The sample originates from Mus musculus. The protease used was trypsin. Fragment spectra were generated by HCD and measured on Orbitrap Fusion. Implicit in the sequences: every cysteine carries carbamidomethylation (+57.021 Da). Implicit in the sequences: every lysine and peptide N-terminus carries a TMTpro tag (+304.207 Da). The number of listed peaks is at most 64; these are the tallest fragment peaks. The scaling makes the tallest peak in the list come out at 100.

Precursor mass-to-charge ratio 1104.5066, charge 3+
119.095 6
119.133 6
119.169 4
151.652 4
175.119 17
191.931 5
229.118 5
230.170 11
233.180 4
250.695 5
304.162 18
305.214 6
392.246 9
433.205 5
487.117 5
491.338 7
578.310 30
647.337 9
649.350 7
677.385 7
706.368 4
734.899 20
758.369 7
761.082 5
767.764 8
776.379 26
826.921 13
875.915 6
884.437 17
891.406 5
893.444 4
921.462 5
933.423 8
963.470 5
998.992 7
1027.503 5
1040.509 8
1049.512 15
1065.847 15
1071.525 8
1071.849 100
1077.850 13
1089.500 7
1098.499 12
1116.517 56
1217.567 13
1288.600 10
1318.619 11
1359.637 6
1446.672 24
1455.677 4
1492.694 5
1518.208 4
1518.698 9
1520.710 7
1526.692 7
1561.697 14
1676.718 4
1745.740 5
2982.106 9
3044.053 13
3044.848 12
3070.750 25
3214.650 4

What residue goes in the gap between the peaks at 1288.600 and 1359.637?
They sit 71.037 apart, and that matches alanine (A) (residue mass 71.037).

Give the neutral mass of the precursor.
In daltons, 3310.498, from (m/z − 1.00728) × 3.

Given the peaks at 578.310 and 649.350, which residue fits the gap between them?
Between the peaks lies a gap of 71.040, matching alanine (A), for which the residue mass is 71.037.

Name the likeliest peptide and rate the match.
SADAGSQKDS(ph)DDSAATPQDETIEER, 99%

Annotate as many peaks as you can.
ion	m/z
y1	175.119
y2	304.162
tag ion	305.214
b1	392.246
y3	433.205
b3	578.310
y5	647.337
b4	649.350
b8^2	677.385
b5	706.368
b9^2	734.899
y6-H2O	758.369
y6	776.379
b11-H3PO4^2	826.921
b11^2	875.915
b12-H3PO4^2	884.437
y7	891.406
b7	921.462
b12^2	933.423
b14-H3PO4^2	963.470
b15-H3PO4^2	998.992
b16-H3PO4^2	1049.512
parent-H3PO4^3	1071.849
b16-H2O^2	1089.500
b16^2	1098.499
y9	1116.517
y10	1217.567
y11	1288.600
y22-H3PO4^2	1318.619
y12	1359.637
y13	1446.672
b23-H3PO4^2	1455.677
y14	1561.697
y15	1676.718
y16-H3PO4	1745.740

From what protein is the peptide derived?
Triple functional domain protein (Trio, Q0KL02), residues 1809 to 1833.

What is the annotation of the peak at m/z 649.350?
Identity of m/z 649.350: b4 - the first 4 residues (SADA), charge 1+.

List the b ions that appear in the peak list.
b1, b3, b4, b5, b7, b8, b9, b11, b12 and b16.